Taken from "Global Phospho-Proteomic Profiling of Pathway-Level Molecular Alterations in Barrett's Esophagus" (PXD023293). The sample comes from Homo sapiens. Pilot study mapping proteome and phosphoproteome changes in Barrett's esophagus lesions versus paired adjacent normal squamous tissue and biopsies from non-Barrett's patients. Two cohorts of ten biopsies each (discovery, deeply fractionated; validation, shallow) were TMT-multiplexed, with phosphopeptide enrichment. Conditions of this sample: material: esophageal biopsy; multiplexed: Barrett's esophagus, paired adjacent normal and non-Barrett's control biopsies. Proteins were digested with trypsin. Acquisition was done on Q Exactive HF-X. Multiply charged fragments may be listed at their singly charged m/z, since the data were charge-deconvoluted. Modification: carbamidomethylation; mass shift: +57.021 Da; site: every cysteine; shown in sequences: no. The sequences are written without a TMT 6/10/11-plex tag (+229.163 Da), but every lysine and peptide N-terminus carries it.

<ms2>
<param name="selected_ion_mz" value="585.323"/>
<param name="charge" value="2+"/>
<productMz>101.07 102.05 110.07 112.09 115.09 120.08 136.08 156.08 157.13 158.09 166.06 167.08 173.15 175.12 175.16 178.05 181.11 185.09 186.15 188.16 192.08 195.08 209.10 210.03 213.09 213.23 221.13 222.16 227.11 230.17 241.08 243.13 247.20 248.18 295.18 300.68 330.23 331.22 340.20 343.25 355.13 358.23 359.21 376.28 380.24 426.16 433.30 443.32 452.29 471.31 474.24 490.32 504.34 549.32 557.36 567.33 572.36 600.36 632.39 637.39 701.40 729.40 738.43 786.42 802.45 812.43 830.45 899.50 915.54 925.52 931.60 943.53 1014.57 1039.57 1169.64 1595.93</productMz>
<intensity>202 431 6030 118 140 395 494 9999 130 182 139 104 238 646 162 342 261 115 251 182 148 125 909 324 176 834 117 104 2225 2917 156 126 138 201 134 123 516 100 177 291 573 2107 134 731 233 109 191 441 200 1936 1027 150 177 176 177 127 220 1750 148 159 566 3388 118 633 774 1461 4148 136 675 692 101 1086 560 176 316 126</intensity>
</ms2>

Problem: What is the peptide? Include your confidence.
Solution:
#1 QIEETLAH, 99%

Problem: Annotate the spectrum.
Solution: immonium Q 101.07 | immonium E 102.05 | immonium H 110.07 | y1+ 156.08 | y2-H2O+ 209.10 | y4++ 221.13 | y2+ 227.11 | tag ion 230.17 | internal-IE 243.13 | a1+ 330.23 | y3+ 340.20 | b1+ 358.23 | a2+ 443.32 | b2+ 471.31 | a3+ 572.36 | b3+ 600.36 | a4+ 701.40 | b4+ 729.40 | a5+ 802.45 | b5-H2O+ 812.43 | b5+ 830.45 | a6+ 915.54 | b6-H2O+ 925.52 | b6+ 943.53 | b7+ 1014.57 | p+ 1169.64

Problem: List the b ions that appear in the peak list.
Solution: b1, b2, b3, b4, b5, b6 and b7.

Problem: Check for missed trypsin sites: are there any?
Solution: No.

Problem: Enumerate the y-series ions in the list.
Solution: y1, y2, y3 and y4.

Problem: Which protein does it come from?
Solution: Hexokinase-1 (HK1, P19367), residues 469 to 476.